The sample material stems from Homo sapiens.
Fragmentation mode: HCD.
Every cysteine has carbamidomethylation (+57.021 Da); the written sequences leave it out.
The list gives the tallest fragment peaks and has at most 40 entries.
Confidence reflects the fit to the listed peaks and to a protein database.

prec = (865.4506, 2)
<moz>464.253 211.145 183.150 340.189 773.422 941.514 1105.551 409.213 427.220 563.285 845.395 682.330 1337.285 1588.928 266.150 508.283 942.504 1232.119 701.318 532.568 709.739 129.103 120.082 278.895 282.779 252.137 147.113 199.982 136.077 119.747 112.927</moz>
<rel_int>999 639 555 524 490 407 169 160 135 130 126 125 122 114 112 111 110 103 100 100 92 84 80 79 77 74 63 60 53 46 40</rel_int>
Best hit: PLESVVFIYSMPGYK
Conf.: 99%
Runners-up: none in contention
Modifications: none
Molecular formula: C83H124N16O22S
Calculated mass: 1728.8797 Da
Precursor mass error: +4.0 ppm
Share of listed intensity explained: 63%
Protein's organism: Homo sapiens
Stretches of unproven order: P1-L2, F7-I8, S10-M11, P12-Y14
Peak assignments: 147.113 y1+; 464.253 y4+; 682.330 y6+; 845.395 y7+; 1105.551 y9+; 211.145 b2+; 340.189 b3+; 427.220 b4+; 129.103 y1-H2O+; 409.213 b4-H2O+; 508.283 b5-H2O+; 183.150 a2+; 120.082 imm F; 136.077 imm Y